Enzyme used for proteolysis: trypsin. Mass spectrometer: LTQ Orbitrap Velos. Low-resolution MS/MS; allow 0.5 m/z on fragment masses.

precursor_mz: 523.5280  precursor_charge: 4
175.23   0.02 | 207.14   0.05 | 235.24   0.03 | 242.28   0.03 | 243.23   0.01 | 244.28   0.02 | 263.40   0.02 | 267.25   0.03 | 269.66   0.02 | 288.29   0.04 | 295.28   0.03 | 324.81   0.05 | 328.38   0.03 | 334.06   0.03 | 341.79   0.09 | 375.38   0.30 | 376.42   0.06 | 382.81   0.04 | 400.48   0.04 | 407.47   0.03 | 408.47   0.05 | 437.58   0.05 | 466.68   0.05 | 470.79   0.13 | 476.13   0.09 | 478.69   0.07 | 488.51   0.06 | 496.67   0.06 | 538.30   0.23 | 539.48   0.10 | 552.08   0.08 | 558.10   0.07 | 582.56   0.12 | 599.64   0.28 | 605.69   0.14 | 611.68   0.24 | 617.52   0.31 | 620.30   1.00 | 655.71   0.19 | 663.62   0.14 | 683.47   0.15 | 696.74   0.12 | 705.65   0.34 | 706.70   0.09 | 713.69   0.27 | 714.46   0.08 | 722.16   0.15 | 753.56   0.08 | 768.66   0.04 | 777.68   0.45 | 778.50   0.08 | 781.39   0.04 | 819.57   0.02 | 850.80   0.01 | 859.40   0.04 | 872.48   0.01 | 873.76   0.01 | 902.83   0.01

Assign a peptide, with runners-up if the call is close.
LKPDVEMERVLDQYSLR
Certainty: very high
Also possible: n/a

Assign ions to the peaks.
mz,ion
288.29,y2
375.38,y3
538.30,y4
269.66,y4^2+
781.39,y6
705.65,y11^2+
470.79,y11^3+
617.52,y15^3+
242.28,b2
341.79,b6^2+
599.64,b10^2+
655.71,b11^2+
713.69,b12^2+
476.13,b12^3+
777.68,b13^2+
376.42,y3 M+1
539.48,y4 M+1

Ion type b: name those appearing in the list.
b2, b6, b10, b11, b12 and b13.

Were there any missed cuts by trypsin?
1 found, after R9.

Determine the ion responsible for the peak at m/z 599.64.
The peak at m/z 599.64 is b10^2+: the first 10 residues (LKPDVEMERV), charge 2+.